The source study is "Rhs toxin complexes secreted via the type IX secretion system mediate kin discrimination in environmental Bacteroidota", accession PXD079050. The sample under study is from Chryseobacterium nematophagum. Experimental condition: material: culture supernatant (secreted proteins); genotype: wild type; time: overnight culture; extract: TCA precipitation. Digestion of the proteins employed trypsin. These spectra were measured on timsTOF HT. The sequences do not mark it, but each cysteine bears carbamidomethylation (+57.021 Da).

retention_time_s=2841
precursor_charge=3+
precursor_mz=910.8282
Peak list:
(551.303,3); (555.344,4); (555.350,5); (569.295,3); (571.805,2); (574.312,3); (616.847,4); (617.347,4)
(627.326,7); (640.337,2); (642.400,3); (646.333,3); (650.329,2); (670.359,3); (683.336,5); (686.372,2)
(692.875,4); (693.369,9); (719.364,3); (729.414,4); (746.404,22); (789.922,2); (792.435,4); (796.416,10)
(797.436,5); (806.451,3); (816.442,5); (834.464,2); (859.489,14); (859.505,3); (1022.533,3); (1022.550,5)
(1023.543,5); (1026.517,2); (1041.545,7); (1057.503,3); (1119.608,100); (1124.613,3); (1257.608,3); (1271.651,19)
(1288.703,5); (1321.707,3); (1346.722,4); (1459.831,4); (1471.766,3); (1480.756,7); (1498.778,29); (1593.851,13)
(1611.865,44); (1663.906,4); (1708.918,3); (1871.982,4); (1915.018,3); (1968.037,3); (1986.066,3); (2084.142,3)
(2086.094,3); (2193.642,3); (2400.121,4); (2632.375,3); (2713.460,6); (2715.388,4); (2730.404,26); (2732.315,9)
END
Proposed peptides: {"AKIELSSSPQTEINLPYITATATGPK": "99%"}
PTMs: none
Theoretical neutral mass: 2729.4487 Da
Precursor mass error: +5.1 ppm
Matched intensity: 72%
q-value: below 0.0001
Protein: Chaperone protein DnaK (dnaK, A0A3M7LBM4)
Order not shown by the fragments: A1-L5, P9-Q10, T21-K26
Fragment annotation: {"y_11": 1119.608, "b_15": 1611.865, "b_14": 1498.778, "y_8": 746.404, "b_12": 1271.651, "y_9": 859.489, "b_15-18": 1593.851, "b_12-18^2": 627.326, "b_14-18": 1480.756, "b_10": 1041.545, "int(PQTEIN)": 683.336, "b_15-18^2": 797.436, "b_8": 816.442, "b_10-18": 1023.543, "y_10": 1022.550, "b_5": 555.350, "b_13^2": 692.875, "y_12^2 13C": 617.347, "y_13": 1346.722, "y_14": 1459.831, "b_7": 729.414, "y_12^2": 616.847, "b_17": 1871.982, "y_25-17^2": 1321.707, "y_6": 574.312, "b_16": 1708.918, "b_11-18": 1124.613, "int(PQTEI)": 569.295, "b_19": 2086.094, "y_18": 1915.018, "b_18-17": 1968.037, "y_11-18^2": 551.303, "b_11^2": 571.805}